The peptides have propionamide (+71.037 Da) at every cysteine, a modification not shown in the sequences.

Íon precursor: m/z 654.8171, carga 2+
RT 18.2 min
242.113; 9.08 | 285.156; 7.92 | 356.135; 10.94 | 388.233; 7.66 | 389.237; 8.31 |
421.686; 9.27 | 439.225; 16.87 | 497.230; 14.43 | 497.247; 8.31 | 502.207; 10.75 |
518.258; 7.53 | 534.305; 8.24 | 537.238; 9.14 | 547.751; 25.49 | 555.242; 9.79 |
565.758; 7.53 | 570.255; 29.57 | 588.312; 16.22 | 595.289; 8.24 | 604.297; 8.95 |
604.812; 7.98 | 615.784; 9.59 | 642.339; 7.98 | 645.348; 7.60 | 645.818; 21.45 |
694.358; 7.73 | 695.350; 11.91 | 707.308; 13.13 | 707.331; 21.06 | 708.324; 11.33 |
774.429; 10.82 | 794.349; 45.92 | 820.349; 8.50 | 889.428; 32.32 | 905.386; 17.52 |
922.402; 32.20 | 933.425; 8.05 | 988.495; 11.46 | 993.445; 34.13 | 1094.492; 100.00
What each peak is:
* 439.23 = y(3)
* 497.23 = y(8) 2+
* 547.75 = y(9) 2+
* 570.26 = y(4)
* 595.29 = y(10)-H2O 2+
* 604.30 = y(10) 2+
* 645.82 = p-H2O 2+
* 707.31 = y(5)
* 794.35 = y(6)
* 905.39 = y(7)-NH3
* 922.40 = y(7)
* 993.45 = y(8)
* 1094.49 = y(9)
Possible identities:
#1 TLTAQSHMYEK - 99%
Theoretical neutral mass: 1307.6180 Da
Bonds covered: 8 of 10
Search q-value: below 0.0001
Taxon: Homo sapiens
Observed mass: 1307.620 Da

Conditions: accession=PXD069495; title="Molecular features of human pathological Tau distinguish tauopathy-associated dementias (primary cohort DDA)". The biological material was derived from Homo sapiens. Sample conditions: material: cerebral cortex; clinical group: Alzheimer disease; extract: sarkosyl-insoluble fraction. Protein digestion was performed with trypsin. What were the spectra measured on? timsTOF Pro.